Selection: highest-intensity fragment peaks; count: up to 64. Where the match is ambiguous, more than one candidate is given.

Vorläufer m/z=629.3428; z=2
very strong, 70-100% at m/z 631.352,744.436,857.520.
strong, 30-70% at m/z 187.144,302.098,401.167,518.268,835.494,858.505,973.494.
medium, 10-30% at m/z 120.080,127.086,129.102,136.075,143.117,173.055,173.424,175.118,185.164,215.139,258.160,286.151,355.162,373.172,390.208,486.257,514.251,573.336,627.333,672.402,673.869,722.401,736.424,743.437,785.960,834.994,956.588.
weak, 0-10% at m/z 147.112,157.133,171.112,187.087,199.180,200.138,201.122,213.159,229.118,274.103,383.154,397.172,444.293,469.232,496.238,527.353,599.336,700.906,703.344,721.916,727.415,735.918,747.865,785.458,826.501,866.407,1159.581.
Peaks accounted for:
b2: 173.055
y1: 175.118
internal VL-CO: 185.164
internal EV-CO: 201.122
internal VL: 213.159
internal EV: 229.118
a3: 274.103
b3: 302.098
a4: 373.172
b4-H2O: 383.154
y3: 390.208
b4: 401.167
a5: 486.257
b5-H2O: 496.238
b5: 514.251
y4: 518.268
a6: 599.336
b6: 627.333
y5: 631.352
b7-H2O: 722.401
y6-NH3: 727.415
y6: 744.436
y7: 857.520
y8: 956.588
ID: DGEVLLLQNTR (confidence 0.99)
Modifications: none
Theoretical neutral mass: 1256.6725 Da
Matched intensity: 52%
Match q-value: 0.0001
Apparently also in the isolation window: VWDDAVEAVVR (2+), giving y4 444.293, y5 573.336, y6 672.402, y7 743.437, y9 973.494

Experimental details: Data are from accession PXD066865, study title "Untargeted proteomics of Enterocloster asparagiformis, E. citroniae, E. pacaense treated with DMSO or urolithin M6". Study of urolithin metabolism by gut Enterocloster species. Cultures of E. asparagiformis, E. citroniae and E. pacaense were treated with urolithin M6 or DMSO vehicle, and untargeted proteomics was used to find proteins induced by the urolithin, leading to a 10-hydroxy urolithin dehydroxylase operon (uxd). Sample conditions: material: cell lysate; treatment: vehicle (DMSO); time: 4 h. The sample was digested using trypsin. The spectra were recorded on Orbitrap Fusion.